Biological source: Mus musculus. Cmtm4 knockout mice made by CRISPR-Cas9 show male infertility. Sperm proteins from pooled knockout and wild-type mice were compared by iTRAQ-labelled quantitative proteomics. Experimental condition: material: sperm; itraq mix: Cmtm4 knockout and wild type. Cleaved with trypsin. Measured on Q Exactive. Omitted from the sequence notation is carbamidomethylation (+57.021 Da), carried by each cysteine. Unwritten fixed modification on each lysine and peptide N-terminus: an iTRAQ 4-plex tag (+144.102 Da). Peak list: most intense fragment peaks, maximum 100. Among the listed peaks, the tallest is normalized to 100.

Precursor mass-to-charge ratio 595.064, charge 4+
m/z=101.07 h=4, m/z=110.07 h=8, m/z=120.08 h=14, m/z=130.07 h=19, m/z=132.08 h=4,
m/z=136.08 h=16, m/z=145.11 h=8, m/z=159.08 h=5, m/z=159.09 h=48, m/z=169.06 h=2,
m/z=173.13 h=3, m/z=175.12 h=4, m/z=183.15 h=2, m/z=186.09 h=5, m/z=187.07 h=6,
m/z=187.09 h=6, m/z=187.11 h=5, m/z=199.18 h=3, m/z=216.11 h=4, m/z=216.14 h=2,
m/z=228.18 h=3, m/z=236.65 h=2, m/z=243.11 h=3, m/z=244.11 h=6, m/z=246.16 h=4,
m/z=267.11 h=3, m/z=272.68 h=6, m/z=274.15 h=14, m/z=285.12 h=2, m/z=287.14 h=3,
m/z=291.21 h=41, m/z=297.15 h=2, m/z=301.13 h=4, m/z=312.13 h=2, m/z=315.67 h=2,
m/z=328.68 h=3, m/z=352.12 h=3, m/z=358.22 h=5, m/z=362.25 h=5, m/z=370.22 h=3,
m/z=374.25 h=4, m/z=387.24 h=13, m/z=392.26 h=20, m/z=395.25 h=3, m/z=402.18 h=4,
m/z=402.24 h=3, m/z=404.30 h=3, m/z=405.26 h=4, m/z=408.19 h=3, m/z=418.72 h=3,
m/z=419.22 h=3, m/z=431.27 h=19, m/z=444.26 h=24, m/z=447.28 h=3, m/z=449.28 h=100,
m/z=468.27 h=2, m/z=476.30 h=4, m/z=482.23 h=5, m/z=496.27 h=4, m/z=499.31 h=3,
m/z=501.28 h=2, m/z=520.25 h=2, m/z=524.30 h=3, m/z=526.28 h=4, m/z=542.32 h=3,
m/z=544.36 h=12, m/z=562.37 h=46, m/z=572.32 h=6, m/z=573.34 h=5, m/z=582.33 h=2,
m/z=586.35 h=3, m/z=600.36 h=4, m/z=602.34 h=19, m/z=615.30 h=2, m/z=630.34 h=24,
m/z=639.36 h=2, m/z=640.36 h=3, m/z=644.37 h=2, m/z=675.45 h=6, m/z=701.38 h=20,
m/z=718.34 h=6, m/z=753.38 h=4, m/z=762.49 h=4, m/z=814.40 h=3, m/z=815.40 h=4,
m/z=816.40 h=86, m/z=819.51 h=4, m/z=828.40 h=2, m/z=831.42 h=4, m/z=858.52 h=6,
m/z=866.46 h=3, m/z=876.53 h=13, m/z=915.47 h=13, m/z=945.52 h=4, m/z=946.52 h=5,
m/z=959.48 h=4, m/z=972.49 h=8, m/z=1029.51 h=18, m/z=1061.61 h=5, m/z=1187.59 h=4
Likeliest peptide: EIGWADVGGWTGQGGSILGTK
Certainty: high, 99%
Lower-ranked matches: -
Elemental formula: C101[13C]6H165N27[15N]2O32
Bond coverage: 18 of 20
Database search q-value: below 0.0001
Taxon: Mus musculus
Residues whose order the peaks leave open: W10-T11, G12-Q13
What each peak is:
101.07,immonium Q
145.11,tag ion
159.08,int(TG)
159.09,immonium W
186.09,int(GQ)
187.07,int(AD)
216.11,int(GW-CO)
216.14,y(3)-H2O 2+
243.11,int(GQG)
244.11,int(GW)
246.16,a(1)
272.68,y(4)-H2O 2+
274.15,b(1)
287.14,int(TGQ)
291.21,y(1)
301.13,int(GGW)
374.25,y(2)-H2O
387.24,b(2)
392.26,y(2)
402.18,int(GGWT)
431.27,y(3)-H2O
444.26,b(3)
449.28,y(3)
544.36,y(4)-H2O
562.37,y(4)
602.34,a(4)
630.34,b(4)
675.45,y(5)
701.38,b(5)
762.49,y(6)
816.40,b(6)
819.51,y(7)
858.52,y(8)-H2O
876.53,y(8)
915.47,b(7)
972.49,b(8)
1029.51,b(9)
1061.61,y(10)